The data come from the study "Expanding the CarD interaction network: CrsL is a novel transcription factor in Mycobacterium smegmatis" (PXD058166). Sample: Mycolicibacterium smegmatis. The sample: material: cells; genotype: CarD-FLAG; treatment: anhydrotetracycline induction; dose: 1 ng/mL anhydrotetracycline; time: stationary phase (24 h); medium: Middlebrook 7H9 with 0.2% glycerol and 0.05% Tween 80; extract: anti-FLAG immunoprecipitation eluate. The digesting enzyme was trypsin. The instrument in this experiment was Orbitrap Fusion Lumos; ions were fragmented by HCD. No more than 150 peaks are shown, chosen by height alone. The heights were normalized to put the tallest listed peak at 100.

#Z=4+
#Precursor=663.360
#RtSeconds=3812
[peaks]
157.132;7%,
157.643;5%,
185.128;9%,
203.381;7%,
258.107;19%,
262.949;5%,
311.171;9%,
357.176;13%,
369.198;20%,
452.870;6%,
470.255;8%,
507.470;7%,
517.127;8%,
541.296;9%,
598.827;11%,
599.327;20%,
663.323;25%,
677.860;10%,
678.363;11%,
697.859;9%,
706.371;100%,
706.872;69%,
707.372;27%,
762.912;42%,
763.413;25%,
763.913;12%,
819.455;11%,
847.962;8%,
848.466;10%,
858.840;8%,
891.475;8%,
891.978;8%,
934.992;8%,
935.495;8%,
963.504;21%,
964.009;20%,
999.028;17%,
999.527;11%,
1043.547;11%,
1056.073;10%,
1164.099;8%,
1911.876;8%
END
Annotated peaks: 706.371 y14²⁺ | 706.872 y14²⁺ iso1 | 762.912 y15²⁺ | 707.372 y14²⁺ iso2 | 763.413 y15²⁺ iso1 | 963.504 y20²⁺ | 369.198 y3 | 964.009 y20²⁺ iso1 | 258.107 b3 | 999.028 y21²⁺ | 357.176 b4 | 763.913 y15²⁺ iso2 | 598.827 y11²⁺ | 819.455 y16²⁺ | 999.527 y21²⁺ iso1 | 678.363 y13²⁺ iso1 | 848.466 y17²⁺ iso1 | 677.860 y13²⁺ | 185.128 IA internal | 541.296 b6 | 697.859 y14-NH3²⁺ | 847.962 y17²⁺ | 470.255 b5 | 934.992 y19²⁺ | 891.475 y18²⁺ | 891.978 y18²⁺ iso1 | 935.495 y19²⁺ iso1 | 157.132 IA-CO internal
Likeliest peptide: ADAVIAIAGSSGLIGSALTSALRADGHR 99%
Modified residues: none
Formula: C112H192N36O38
Theoretical neutral mass: 2649.4198 Da
Matched intensity: 80%
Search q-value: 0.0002
Organism: Mycolicibacterium smegmatis
Measured neutral mass: 2649.411 Da
Residues the ladder does not order: A1-A3, S16-A17, L18-D25, G26-R28